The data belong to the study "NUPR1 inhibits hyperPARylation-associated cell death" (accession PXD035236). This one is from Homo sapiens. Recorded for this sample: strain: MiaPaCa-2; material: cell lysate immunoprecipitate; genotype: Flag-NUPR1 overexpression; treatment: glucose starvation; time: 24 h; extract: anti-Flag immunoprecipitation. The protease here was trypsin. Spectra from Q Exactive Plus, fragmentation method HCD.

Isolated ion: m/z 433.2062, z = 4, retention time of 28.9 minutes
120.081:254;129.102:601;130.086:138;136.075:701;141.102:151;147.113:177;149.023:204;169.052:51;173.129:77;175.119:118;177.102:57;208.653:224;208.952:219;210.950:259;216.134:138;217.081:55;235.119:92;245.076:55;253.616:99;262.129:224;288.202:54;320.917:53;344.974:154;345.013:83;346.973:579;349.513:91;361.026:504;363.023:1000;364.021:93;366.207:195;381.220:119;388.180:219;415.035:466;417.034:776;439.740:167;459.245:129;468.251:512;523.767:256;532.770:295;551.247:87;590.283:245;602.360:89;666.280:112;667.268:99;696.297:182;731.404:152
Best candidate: SKGN[+0.9840]YDEGFGHRPHK
Match confidence: probable, 95%
Alternative assignments: none
Modified residues: deamidation on N4; Molecular formula: C75H108N24O24; Precursor error: -0.7 ppm; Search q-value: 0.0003; Protein match: LIM domain and actin-binding protein 1 (LIMA1, Q9UHB6); Location: 448-462
What each peak is: Imm-F 120.081, y1-H2O 129.102, y1-NH3 130.086, Imm-Y 136.075, y1 147.113, b2 216.134, y6(2+) 366.207, y3 381.220, b4 388.180, y7(2+) 439.740, y8(2+) 468.251, y9-H2O(2+) 523.767, y9(2+) 532.770, b5 551.247, y10(2+) 590.283, b6 666.280, y6 731.404